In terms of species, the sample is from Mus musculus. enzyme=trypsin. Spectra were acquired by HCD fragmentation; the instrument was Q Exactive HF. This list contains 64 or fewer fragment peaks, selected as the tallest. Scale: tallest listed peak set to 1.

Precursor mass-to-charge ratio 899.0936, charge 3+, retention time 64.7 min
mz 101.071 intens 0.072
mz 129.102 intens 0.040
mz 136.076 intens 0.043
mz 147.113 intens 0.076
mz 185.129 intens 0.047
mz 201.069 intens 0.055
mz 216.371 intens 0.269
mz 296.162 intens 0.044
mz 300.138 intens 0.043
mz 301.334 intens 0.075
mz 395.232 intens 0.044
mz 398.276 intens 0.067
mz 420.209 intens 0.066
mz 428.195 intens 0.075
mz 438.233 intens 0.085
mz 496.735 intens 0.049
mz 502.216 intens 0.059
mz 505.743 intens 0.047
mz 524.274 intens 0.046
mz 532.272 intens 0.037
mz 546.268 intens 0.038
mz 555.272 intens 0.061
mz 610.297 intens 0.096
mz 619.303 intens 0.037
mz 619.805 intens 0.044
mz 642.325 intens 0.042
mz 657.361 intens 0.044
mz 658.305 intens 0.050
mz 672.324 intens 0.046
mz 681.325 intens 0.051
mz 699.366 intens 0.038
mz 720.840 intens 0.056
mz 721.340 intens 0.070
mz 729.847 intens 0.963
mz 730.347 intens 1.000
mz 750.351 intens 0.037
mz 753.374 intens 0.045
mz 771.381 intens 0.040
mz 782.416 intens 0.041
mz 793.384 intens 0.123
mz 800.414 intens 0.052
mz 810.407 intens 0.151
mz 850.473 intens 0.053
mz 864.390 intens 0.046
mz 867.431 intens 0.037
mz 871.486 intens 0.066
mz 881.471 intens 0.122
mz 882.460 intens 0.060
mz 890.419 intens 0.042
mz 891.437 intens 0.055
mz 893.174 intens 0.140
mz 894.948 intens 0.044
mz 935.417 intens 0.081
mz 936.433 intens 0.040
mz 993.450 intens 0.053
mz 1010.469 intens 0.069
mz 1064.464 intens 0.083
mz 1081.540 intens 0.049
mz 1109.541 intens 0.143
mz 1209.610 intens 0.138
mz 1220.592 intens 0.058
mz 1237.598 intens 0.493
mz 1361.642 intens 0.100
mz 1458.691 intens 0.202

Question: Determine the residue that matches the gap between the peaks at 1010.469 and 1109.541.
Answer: Between the peaks lies a gap of 99.072, matching valine (V), for which the residue mass is 99.068.

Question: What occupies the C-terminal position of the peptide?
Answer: That is lysine (K).

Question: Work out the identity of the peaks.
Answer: 730.347 (y14(2+) isotope); 729.847 (y14(2+)); 1237.598 (b11); 1458.691 (y14); 810.407 (b7); 1109.541 (b10); 1209.610 (a11); 793.384 (b7-17); 1361.642 (y13); 610.297 (b11-18(2+)); 1064.464 (y10); 935.417 (y9); 147.113 (y1); 428.195 (int PCVQ); 101.071 (a1); 721.340 (y14-17(2+)); 1010.469 (b9); 420.209 (y4); 555.272 (b10(2+)); 1220.592 (b11-17); 720.840 (y14-18(2+)); 201.069 (int PC); 993.450 (b9-17); 681.325 (y13(2+)); 1081.540 (a10); 496.735 (b9-18(2+)); 505.743 (b9(2+)); 864.390 (y8); 524.274 (int PPTVE); 672.324 (y13-18(2+)); 619.805 (b11(2+) isotope); 296.162 (int PPT); 300.138 (int PCV); 642.325 (b5); 782.416 (a7); 129.102 (y1-18); 546.268 (b10-18(2+)); 750.351 (y7); 619.303 (b11(2+))

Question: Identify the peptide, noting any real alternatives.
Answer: QEVREPAPCVQPPTVEANAMQTGDK - 90%

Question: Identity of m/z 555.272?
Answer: Identity of m/z 555.272: b10(2+) - the first 10 residues (QEVREPAPCV), charge 2+.

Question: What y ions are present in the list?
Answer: y1, y4, y7, y8, y9, y10, y13 and y14.

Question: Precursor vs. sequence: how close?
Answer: Theoretical m/z 899.0987; mass error -5.6 ppm.

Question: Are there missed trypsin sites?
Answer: 1 skipped, after R4.